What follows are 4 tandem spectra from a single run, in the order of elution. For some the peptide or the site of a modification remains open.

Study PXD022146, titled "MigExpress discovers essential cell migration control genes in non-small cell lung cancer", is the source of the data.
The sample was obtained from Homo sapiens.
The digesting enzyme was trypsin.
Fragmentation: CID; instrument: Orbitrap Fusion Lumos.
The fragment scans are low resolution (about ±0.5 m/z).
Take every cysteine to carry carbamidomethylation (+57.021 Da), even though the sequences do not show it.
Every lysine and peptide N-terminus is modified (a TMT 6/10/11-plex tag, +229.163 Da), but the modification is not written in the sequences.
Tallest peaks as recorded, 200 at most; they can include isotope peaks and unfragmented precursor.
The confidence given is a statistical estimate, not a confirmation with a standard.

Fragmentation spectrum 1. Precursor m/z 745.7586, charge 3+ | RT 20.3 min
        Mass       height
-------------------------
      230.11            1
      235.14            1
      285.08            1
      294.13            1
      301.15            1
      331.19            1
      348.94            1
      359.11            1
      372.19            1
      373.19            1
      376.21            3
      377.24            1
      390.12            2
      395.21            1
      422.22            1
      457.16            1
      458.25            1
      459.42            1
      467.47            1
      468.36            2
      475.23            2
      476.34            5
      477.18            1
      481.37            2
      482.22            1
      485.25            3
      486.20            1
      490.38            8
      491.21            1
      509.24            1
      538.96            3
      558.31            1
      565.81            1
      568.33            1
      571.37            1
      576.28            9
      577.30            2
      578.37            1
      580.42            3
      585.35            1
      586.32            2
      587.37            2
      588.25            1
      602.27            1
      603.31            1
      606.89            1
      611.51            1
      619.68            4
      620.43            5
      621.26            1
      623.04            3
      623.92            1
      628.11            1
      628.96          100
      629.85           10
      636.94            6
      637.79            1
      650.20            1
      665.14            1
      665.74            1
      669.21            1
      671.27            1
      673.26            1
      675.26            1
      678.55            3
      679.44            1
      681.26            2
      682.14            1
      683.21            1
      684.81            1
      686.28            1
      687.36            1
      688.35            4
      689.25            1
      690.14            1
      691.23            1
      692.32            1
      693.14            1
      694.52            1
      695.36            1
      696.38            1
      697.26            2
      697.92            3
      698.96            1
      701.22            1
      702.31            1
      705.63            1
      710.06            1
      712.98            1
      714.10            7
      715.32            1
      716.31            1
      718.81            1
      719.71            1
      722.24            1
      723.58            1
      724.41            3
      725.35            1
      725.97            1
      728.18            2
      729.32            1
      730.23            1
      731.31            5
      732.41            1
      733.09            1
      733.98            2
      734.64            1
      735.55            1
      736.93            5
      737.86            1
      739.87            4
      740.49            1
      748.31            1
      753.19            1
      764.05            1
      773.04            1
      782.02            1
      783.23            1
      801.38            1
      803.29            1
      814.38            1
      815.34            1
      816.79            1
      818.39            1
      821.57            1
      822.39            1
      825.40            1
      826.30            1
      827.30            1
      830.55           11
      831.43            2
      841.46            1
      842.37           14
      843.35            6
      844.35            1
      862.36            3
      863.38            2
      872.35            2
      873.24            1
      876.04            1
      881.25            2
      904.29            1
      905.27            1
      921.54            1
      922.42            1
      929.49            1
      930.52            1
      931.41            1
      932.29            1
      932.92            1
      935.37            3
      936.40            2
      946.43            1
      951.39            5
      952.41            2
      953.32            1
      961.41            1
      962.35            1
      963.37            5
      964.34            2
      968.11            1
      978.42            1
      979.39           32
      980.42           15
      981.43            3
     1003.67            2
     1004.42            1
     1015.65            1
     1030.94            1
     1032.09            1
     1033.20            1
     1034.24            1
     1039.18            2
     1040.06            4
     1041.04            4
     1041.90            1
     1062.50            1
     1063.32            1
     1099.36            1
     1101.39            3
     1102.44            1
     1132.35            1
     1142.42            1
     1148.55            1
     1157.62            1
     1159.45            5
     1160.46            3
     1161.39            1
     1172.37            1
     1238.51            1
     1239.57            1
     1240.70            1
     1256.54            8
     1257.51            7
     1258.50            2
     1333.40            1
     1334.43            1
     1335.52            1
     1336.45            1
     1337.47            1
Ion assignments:
376.21  y1
576.28  y3
862.36  y6
963.37  y7
1159.45  y9
580.42  y9²⁺
1256.54  y10
628.96  y10²⁺
485.25  b3
586.32  b4
842.37  b6
979.39  b7
636.94  b10²⁺
830.55  b14²⁺
731.31  y5-NH3
619.68  y10-H2O²⁺
688.35  y11-H2O²⁺
951.39  a7
377.24  y1+i
486.20  b3+i
577.30  y3+i
732.41  y5-NH3+i
843.35  b6+i
863.38  y6+i
964.34  y7+i
980.42  b7+i
1160.46  y9+i
1257.51  y10+i
Likeliest peptide: AALTQQHPPVTNGDTVK (99%)
Calculated mass: 2234.2425 Da

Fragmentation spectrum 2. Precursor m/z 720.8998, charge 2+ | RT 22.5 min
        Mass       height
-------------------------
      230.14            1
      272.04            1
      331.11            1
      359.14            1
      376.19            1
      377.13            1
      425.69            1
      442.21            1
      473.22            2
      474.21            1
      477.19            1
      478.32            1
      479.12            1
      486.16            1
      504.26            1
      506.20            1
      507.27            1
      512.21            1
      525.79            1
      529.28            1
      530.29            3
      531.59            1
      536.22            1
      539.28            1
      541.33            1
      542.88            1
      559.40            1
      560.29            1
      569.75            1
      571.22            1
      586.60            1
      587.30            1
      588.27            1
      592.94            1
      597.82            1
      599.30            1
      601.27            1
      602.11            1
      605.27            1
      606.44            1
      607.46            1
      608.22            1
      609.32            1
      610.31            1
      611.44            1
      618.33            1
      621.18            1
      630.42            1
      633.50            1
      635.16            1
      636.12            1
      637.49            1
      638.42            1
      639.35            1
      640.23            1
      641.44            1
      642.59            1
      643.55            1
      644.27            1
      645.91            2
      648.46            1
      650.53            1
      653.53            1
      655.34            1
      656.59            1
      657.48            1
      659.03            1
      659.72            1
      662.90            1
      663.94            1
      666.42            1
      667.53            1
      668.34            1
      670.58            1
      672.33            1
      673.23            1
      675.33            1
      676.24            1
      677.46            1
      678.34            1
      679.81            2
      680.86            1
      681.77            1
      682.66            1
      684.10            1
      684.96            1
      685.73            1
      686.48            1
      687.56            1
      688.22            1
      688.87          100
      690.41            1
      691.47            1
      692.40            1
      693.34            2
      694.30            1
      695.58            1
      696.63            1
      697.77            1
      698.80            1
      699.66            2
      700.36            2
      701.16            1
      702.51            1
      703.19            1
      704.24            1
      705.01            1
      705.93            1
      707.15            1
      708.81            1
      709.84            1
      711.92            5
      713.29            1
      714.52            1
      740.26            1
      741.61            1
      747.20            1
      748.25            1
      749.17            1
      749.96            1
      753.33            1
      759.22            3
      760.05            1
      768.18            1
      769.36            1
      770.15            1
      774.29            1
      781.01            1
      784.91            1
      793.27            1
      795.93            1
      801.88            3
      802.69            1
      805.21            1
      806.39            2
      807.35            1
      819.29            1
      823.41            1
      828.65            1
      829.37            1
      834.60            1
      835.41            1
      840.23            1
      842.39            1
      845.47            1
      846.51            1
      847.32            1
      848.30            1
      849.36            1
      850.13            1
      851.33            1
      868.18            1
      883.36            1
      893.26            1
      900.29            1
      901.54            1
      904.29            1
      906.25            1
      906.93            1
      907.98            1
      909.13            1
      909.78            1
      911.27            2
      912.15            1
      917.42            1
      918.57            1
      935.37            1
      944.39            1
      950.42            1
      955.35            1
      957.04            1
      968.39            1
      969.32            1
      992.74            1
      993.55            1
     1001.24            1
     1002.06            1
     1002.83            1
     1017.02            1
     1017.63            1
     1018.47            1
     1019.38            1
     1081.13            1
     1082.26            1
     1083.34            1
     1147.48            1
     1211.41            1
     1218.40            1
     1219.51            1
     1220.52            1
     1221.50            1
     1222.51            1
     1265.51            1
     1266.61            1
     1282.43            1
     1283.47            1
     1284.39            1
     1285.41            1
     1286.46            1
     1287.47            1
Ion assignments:
530.29  y3
693.34  y4
711.92  precursor-H2O²⁺
694.30  y4+i
Likeliest peptide: EM[Oxidation]ELYGPK (90%)
Calculated mass: 1439.7736 Da

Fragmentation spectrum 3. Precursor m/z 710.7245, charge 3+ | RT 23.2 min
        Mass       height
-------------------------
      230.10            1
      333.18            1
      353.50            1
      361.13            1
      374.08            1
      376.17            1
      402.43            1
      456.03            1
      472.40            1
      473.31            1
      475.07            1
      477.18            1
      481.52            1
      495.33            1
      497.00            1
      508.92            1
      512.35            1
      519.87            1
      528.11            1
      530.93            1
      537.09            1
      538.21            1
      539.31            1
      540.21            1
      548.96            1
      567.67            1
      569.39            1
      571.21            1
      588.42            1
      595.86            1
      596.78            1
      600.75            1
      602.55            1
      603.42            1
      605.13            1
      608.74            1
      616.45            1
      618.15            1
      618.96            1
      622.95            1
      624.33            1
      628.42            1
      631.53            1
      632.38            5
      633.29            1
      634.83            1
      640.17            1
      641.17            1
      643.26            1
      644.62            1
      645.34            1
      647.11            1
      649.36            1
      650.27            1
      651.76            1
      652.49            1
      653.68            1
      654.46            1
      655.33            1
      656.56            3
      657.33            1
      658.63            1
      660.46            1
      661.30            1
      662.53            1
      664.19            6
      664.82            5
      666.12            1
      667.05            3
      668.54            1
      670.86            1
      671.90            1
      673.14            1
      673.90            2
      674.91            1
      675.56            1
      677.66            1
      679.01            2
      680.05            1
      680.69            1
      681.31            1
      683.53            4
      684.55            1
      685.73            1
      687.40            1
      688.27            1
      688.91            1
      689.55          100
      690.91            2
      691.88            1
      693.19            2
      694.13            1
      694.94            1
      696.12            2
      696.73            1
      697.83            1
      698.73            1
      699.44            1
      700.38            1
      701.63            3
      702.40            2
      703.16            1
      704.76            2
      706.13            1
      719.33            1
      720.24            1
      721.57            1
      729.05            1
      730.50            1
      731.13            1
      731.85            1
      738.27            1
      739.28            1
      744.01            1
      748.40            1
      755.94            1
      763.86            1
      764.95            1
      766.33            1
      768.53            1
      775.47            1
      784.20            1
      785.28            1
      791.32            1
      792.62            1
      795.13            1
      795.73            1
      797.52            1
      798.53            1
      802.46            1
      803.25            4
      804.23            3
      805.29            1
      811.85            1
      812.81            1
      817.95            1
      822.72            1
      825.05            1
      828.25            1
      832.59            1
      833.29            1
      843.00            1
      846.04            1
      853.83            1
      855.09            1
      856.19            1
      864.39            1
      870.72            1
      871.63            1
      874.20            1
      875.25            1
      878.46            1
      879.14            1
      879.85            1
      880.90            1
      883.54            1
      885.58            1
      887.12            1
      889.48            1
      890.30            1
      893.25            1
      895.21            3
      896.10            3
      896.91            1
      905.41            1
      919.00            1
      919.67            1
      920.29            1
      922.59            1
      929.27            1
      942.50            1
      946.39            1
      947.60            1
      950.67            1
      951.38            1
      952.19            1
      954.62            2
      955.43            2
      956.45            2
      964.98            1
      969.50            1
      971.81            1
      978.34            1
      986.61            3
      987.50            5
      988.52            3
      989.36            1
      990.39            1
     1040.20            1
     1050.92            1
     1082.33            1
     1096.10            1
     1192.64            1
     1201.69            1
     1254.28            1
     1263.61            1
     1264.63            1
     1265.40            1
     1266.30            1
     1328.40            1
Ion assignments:
664.19  b7²⁺
689.55  y4-NH3
Likeliest peptide: M[Oxidation]MFEKGEPTQTK (35%); or MM[Oxidation]FEKGEPTQTK (25%); or another sequence or form (40%)
The site of the modification is ambiguous.

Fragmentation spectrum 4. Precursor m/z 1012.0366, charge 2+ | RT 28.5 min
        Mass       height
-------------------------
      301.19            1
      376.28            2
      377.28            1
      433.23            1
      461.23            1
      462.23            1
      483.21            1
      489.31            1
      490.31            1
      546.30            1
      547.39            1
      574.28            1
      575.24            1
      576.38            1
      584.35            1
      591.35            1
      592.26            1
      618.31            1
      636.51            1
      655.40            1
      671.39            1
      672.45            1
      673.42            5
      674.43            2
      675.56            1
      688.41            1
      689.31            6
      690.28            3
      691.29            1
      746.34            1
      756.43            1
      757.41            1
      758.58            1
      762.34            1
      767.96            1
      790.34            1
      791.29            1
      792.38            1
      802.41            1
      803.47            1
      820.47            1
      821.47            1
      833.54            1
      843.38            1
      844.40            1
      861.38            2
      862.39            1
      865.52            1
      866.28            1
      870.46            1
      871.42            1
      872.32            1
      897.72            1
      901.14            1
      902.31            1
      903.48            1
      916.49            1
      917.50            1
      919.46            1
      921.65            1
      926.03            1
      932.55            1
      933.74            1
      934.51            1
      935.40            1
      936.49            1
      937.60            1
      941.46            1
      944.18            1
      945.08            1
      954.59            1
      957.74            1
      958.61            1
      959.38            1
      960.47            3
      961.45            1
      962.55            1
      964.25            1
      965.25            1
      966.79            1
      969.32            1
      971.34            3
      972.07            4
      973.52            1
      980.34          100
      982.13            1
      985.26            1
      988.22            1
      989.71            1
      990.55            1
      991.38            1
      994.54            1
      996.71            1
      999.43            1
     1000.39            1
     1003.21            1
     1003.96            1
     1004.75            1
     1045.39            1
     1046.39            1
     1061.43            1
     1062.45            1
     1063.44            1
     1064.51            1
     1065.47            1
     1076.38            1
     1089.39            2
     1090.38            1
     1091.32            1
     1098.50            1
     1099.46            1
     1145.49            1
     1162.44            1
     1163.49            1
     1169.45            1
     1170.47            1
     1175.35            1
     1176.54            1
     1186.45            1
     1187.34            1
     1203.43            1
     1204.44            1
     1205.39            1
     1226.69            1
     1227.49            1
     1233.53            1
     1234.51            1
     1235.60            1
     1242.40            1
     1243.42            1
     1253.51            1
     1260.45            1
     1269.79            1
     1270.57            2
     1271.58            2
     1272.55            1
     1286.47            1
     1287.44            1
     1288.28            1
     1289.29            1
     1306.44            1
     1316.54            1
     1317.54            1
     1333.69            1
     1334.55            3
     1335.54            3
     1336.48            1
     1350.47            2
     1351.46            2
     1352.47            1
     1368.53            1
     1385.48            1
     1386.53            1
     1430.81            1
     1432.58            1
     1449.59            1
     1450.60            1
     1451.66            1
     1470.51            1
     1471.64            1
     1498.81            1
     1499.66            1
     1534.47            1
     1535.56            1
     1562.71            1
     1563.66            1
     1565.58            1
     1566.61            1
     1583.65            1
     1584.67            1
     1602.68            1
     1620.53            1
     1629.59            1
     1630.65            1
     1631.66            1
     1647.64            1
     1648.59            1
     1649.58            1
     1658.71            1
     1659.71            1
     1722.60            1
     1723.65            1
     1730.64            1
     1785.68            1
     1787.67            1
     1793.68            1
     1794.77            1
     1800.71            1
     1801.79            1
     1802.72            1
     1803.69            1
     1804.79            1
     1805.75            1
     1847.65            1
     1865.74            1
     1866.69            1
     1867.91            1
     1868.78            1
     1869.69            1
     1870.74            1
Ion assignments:
673.42  y4
1334.55  y10
689.31  b4
960.47  b7
674.43  y4+i
690.28  b4+i
961.45  b7+i
1335.54  y10+i
Likeliest peptide: ACLDTAVENM[Oxidation]PSLK (90%)
Calculated mass: 2022.0531 Da